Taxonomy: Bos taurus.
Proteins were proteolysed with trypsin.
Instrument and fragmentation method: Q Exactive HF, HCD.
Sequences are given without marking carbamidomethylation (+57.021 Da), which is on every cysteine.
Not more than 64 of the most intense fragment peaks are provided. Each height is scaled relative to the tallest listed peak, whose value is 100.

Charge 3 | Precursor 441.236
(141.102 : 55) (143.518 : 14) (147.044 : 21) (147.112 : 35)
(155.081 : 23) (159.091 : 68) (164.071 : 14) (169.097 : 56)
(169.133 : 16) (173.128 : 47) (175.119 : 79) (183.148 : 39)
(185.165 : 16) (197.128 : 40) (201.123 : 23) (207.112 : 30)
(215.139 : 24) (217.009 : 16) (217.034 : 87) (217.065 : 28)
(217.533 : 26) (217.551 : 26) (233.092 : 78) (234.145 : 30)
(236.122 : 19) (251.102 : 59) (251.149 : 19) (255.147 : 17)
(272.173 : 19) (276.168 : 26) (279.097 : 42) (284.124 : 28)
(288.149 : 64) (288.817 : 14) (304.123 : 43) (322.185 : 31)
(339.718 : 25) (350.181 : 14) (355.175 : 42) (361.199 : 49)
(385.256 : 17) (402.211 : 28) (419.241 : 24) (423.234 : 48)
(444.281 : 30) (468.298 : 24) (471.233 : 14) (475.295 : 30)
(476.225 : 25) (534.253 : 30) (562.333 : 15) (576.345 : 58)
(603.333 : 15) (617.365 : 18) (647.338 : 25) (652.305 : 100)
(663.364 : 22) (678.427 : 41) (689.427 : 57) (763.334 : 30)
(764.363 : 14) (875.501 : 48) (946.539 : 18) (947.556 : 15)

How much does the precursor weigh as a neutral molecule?
The calculation (m/z − 1.00728) × 3 returns 1320.686 Da.

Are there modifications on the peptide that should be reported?
No, there is none to report.

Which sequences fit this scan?
YDPAWLTATRK 99%

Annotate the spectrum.
y1 = 147.11 | y4 = 475.30 | y5 = 576.35 | y6 = 689.43 | y7 = 875.50 | y8 = 946.54 | b2 = 279.10 | a2 = 251.10 | imm. W = 159.09

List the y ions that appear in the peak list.
y1, y4, y5, y6, y7 and y8.

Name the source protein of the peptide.
p125 (XPC, E1BDJ1), residues 577 to 587.